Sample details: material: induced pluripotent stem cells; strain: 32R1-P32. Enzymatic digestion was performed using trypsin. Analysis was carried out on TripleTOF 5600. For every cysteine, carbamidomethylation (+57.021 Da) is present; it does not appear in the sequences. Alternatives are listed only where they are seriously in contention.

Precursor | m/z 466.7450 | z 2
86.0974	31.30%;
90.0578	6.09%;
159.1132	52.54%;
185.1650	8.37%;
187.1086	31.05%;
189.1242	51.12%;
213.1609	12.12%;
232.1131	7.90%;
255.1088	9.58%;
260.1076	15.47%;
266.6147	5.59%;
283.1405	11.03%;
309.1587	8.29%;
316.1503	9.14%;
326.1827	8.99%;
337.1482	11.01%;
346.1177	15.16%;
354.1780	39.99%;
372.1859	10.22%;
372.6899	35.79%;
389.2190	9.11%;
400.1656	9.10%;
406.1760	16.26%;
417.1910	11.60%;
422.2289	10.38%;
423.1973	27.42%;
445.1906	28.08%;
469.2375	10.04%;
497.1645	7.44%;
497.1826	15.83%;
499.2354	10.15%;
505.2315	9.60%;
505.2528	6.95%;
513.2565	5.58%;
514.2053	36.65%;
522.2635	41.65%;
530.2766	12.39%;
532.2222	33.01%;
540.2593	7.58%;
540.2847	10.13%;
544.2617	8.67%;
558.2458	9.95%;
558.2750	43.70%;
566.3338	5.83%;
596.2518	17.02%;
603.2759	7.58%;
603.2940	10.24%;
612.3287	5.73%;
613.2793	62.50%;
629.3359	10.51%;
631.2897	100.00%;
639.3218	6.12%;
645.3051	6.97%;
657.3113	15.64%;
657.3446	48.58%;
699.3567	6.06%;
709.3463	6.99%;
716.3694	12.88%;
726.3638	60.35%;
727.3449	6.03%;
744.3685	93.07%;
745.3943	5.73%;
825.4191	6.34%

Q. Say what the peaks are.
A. 86.0974 -> imm. L/I, 159.1132 -> a2, 185.1650 -> internal VL-CO, 187.1086 -> b2, 189.1242 -> y2, 213.1609 -> internal VL, 232.1131 -> internal CV-CO, 260.1076 -> internal CV, 283.1405 -> b4-H2O, 346.1177 -> internal GGAC, 354.1780 -> b5-H2O, 372.1859 -> b5, 514.2053 -> b6-H2O, 532.2222 -> b6, 603.2940 -> a7, 613.2793 -> b7-H2O, 631.2897 -> b7, 726.3638 -> b8-H2O, 744.3685 -> b8

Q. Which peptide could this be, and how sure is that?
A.
* SVGGACVLVA (99%)